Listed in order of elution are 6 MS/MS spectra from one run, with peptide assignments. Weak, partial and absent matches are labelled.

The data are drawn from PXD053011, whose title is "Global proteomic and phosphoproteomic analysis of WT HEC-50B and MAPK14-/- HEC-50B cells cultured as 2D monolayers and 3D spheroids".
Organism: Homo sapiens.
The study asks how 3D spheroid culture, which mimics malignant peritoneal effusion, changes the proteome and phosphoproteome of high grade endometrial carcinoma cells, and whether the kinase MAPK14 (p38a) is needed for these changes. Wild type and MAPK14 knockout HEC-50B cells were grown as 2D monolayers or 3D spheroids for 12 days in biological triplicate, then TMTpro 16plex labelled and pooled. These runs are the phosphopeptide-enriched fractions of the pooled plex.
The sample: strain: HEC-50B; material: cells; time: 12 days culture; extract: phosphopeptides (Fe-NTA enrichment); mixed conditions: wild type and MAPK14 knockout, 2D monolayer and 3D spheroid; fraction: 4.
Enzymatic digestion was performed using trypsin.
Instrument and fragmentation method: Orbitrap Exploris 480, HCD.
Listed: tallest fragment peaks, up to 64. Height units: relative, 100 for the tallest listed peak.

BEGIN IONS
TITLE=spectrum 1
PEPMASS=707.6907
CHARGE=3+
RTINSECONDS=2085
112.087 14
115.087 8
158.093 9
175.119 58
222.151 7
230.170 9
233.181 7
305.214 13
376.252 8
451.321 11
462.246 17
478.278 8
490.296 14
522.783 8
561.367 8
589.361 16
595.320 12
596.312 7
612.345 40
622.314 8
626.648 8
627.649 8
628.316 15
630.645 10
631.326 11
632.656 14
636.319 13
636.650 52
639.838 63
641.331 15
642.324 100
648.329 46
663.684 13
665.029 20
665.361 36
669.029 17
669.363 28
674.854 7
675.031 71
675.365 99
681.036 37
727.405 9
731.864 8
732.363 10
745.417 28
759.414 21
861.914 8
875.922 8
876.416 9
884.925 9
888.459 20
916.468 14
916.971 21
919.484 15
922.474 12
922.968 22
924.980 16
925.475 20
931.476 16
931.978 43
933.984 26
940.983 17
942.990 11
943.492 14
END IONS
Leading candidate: (tmtpro)-ANVSS(ph)PHREFPPATAR [75%]; else (tmtpro)-ANVS(ph)SPHREFPPATAR [20%]
Same sequence; the site is what is uncertain.
Protein match: Proteasome inhibitor PI31 subunit (PSMF1, Q92530)
Fragment ions for the first candidate: y1+ +R (175.119), y6+ (612.345), y7+ +F (759.414), y8+ +E (888.459), y9++ +R (522.783), y11++ +PH (639.838), b1+ +(tmtpro)-A (376.252), b2+ +N (490.296), b3+ +V (589.361), y1-NH3+ (158.093), y6-NH3+ (595.320), y11-NH3++ (631.326), b5-H3PO4+ (745.417), b15-H3PO4++ (924.980), a3+ (561.367), p-H3PO4+++ (675.031), Imm-R-NH3 (112.087), intact tag (305.214), p-H3PO4+++ iso1 (675.365), b15-H3PO4++ iso1 (925.475)

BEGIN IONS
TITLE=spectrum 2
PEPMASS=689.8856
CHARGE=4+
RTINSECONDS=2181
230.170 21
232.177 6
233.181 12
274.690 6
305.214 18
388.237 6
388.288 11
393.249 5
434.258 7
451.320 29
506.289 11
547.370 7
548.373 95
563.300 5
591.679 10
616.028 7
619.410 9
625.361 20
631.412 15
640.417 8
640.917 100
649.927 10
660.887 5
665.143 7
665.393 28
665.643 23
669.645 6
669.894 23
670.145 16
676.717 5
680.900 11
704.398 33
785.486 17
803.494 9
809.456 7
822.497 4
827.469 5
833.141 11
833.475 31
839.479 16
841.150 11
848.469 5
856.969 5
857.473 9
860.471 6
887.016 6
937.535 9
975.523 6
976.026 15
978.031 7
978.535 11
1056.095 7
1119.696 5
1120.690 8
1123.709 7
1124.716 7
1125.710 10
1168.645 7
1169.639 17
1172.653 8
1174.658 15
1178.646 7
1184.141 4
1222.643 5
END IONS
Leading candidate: (tmtpro)-EESK(tmtpro)K(tmtpro)EETPGT(ph)PK(tmtpro) [95%]
Formula: C93[13C]28H203N20[15N]8O40P | Calculated mass: 2755.5151 Da | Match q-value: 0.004 | Protein match: Translocation protein SEC62 (SEC62, Q99442)
Fragment ions: y1+ +K(tmtpro) (451.320), y2+ +P (548.373), y2++ (274.690), b1+ +(tmtpro)-E (434.258), b2+ +E (563.300), b6++ (822.497), b7++ +E (887.016), b7+++ (591.679), b8++ +T (937.535), b8+++ (625.361), b10+++ +PG (676.717), y3-H3PO4+ (631.412), y5-H3PO4+ (785.486), y5-H3PO4++ (393.249), b11-H3PO4++ (1056.095), p-H3PO4++++ (665.393), intact tag (305.214), p-H3PO4++++ iso1 (665.643)

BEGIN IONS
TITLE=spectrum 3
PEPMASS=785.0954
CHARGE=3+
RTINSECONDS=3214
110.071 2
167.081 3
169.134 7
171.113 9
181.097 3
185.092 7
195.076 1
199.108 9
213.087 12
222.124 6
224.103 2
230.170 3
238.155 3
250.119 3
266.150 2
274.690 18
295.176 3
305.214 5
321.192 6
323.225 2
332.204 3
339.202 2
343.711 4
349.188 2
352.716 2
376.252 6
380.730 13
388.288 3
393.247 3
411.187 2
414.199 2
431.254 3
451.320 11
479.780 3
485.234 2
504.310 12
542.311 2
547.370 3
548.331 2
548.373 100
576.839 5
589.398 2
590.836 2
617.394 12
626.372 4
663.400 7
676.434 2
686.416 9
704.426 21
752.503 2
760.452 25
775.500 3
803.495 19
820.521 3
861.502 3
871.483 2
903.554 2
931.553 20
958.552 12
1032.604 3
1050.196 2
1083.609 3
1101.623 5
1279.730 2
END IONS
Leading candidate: (tmtpro)-AQLSVQTS(ph)PVPTPDPK(tmtpro) [99%]
Formula: C89[13C]14H172N21[15N]4O34P | Calculated mass: 2352.2587 Da | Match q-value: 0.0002 | Protein match: Synaptojanin-1 (SYNJ1, O43426)
Fragment ions: y1+ +K(tmtpro) (451.320), y2+ +P (548.373), y2++ (274.690), y3+ +D (663.400), y3++ (332.204), y4+ +P (760.452), y4++ (380.730), y5+ +T (861.502), y5++ (431.254), y6+ +P (958.552), y6++ (479.780), b1+ +(tmtpro)-A (376.252), b2+ +Q (504.310), b3+ +L (617.394), b4+ +S (704.426), b5+ +V (803.495), b6+ +Q (931.553), b7+ +T (1032.604), b4-H2O+ (686.416), b8-H3PO4+ (1101.623), a3+ (589.398), a4+ (676.434), a5+ (775.500), a6+ (903.554), int(PT-CO) (171.113), int(PT-H2O) (181.097), int(PD-CO) (185.092), int(PT) (199.108), int(PD) (213.087), int(PTPD) (411.187), intact tag (305.214)

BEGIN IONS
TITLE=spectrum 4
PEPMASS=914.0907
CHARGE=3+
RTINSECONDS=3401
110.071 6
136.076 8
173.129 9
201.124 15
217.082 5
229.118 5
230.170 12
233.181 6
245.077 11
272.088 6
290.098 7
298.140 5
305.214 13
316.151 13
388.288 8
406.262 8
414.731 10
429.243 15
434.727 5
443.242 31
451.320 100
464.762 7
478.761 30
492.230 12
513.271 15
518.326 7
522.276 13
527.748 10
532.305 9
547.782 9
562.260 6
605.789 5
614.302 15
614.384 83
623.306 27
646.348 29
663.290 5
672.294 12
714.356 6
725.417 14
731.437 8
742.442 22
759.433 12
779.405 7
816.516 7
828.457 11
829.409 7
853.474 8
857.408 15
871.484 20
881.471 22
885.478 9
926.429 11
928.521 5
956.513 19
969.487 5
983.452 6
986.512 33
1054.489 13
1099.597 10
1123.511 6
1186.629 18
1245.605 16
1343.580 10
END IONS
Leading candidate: (tmtpro)-TGS(ph)NIS(ph)GASSDISLDEQYK(tmtpro) [98%]
Formula: C97[13C]14H182N24[15N]4O47P2 | Calculated mass: 2739.2538 Da | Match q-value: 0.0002 | Protein match: Oxysterol-binding protein 1 (OSBP, P22059)
Fragment ions: y1+ +K(tmtpro) (451.320), y2+ +Y (614.384), y3+ +Q (742.442), y4+ +E (871.484), y5+ +D (986.512), y6+ +L (1099.597), y7+ +S (1186.629), b1+ +(tmtpro)-T (406.262), b5+ (857.408), y3-NH3+ (725.417), y4-H2O+ (853.474), y5-NH3+ (969.487), b3-H3PO4+ (532.305), b4-H3PO4+ (646.348), b5-H3PO4+ (759.433), b6-H3PO4+ (926.429), b7-H3PO4+ (983.452), b8-H3PO4+ (1054.489), b11-H3PO4+ (1343.580), a5+ (829.409), int(IS-CO) (173.129), int(IS) (201.124), int(DE-CO) (217.082), int(DI) (229.118), int(DE) (245.077), int(SSD-H2O) (272.088), int(SSD) (290.098), int(SDI-H2O) (298.140), int(SDI) (316.151), Imm-Y (136.076), intact tag (305.214)

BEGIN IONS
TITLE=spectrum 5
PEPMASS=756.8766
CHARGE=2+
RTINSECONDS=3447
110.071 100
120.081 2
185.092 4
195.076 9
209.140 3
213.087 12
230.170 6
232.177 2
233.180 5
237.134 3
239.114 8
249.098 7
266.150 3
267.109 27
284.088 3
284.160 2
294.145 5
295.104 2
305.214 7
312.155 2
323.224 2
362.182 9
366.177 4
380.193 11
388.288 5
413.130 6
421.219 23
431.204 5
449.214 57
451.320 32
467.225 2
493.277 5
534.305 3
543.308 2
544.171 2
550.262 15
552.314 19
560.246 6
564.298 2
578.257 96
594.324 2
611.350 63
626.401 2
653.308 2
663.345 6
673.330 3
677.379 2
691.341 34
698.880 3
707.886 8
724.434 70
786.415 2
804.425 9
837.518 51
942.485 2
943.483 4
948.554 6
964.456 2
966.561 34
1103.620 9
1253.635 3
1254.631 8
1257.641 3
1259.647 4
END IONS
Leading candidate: (ac)-S(ph)TVHEILC(cam)K(tmtpro) [80%]; else (ac)-ST(ph)VHEILC(cam)K(tmtpro) [15%]
Same sequence; the site is what is uncertain.
Fragment ions for the first candidate: y1+ +K(tmtpro) (451.320), y2+ +C(cam) (611.350), y3+ +L (724.434), y4+ +I (837.518), y5+ +E (966.561), y6+ +H (1103.620), y6++ (552.314), y2-NH3+ (594.324), y5-H2O+ (948.554), y6-H2O++ (543.308), b2-H3PO4+ (213.087), b3-H3PO4+ (312.155), b4-H3PO4+ (449.214), b5-H3PO4+ (578.257), b6-H3PO4+ (691.341), b7-H3PO4+ (804.425), b8-H3PO4+ (964.456), p-H3PO4++ (707.886), int(VH-CO) (209.140), int(VH) (237.134), int(HE-CO) (239.114), int(HE-H2O) (249.098), int(HE) (267.109), int(HEI-H2O) (362.182), int(VHE) (366.177), int(HEI) (380.193), int(TVHE) (467.225), int(HEIL) (493.277), Imm-H (110.071), intact tag (305.214)

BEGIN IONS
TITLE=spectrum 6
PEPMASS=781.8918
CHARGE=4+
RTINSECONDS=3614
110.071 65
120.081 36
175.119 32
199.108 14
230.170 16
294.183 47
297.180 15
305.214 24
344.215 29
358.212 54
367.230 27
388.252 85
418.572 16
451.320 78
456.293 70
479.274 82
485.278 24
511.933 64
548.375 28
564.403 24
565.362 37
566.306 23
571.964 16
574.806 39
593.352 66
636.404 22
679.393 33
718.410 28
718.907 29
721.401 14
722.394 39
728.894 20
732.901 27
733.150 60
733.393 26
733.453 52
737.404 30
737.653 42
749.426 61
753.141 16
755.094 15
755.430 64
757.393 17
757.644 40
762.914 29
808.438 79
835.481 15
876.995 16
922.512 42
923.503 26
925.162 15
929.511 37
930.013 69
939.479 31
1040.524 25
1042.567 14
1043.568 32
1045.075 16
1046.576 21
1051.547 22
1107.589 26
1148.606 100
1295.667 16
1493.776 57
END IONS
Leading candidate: (tmtpro)-RGS(ph)QPSTPRLS(ph)PTFPESIEHPLAR [75%]; else (tmtpro)-RGS(ph)QPST(ph)PRLSPTFPESIEHPLAR [10%]; else (tmtpro)-RGS(ph)QPS(ph)TPRLSPTFPESIEHPLAR [5%]
Same sequence; the site is what is uncertain.
Protein match: RNA-binding E3 ubiquitin-protein ligase MEX3C (MEX3C, Q5U5Q3)
Fragment ions for the first candidate: y1+ +R (175.119), y4+ +PLA (456.293), y5+ +H (593.352), y5++ (297.180), y6+ +E (722.394), y7+ +I (835.481), y8+ +S (922.512), y9+ +E (1051.547), y10+ +P (1148.606), y10++ (574.806), y11+ +F (1295.667), y13+ +PT (1493.776), y20-H3PO4++ (1107.589), b3-H3PO4++ (294.183), b4-H3PO4++ (358.212), p-H3PO4++++ (757.393), Imm-H (110.071), Imm-F (120.081), intact tag (305.214), p-H3PO4++++ iso1 (757.644)